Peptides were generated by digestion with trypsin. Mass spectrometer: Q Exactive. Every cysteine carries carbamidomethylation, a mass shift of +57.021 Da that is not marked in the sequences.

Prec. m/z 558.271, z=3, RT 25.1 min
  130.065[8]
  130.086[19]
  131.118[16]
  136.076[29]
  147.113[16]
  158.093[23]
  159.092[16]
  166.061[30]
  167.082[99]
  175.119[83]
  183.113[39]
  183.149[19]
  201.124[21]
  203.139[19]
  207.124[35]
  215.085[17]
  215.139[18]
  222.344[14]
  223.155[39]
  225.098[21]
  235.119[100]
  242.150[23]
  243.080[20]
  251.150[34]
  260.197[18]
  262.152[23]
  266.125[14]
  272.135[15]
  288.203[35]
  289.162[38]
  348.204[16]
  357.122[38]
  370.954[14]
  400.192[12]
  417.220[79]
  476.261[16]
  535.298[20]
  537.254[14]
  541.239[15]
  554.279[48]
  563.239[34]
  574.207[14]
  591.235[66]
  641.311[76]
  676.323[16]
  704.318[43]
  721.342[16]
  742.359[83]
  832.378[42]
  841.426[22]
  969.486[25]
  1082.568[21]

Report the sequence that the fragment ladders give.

With a charge of 3+, the precursor at m/z 558.271 amounts to 1671.791 Da as a neutral molecule.

Stepping through the y ions from the C-terminus, beginning from water plus a proton (19.018):
y1 175.119: +156.101 = R
y2 289.162: +114.043 = N
y3 417.220: +128.058 = Q
y4 554.279: +137.059 = H
y5 641.311: +87.032 = S
y6 742.359: +101.048 = T
y7 841.426: +99.067 = V
y8 969.486: +128.060 = Q
y9 1082.568: +113.082 = L/I
The gap from the last y ion to the whole peptide (MH+) is 590.23, which corresponds to a gap, left open

b series from the N-terminal end, starting value H+ (1.007):
b 243.080: +242.073 = a gap, left open
b 357.122: +114.042 = N
b 591.235: +234.113 = a mass that would fit A + Y, or F + S, or H + P
b 704.318: +113.083 = L/I
b 832.378: +128.060 = Q

Reading, N- to C-terminus: (242.073 Da)N(234.113 Da)LQVTSHQNR (unresolved stretches are given as masses). Leu and Ile weigh the same, so both are written L.

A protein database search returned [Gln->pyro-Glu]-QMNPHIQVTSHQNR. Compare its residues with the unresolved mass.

242.073 Da is [Gln->pyro-Glu]-QM, whose residues add up to 242.073.
234.113 Da is PH, whose residues add up to 234.112.
Its calculated mass is 1671.790 Da, and the precursor gives 1671.791.

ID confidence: 99%
Fragment matches:
- 158.093: y1-NH3+
- 175.119: y1+
- 183.113: internal-VT-H2O
- 201.124: internal-VT
- 207.124: internal-PH-CO
- 215.085: a2+
- 223.155: internal-HI-CO
- 225.098: internal-SH
- 235.119: internal-PH
- 242.150: internal-IQ
- 243.080: b2+
- 251.150: internal-HI
- 266.125: internal-HQ
- 272.135: y2-NH3+
- 289.162: y2+
- 348.204: internal-PHI
- 357.122: b3+
- 400.192: y3-NH3+
- 417.220: y3+
- 476.261: internal-PHIQ
- 537.254: y4-NH3+
- 554.279: y4+
- 563.239: a5+
- 574.207: b5-NH3+
- 591.235: b5+
- 641.311: y5+
- 676.323: a6+
- 704.318: b6+
- 742.359: y6+
- 832.378: b7+
- 841.426: y7+
- 969.486: y8+
- 1082.568: y9+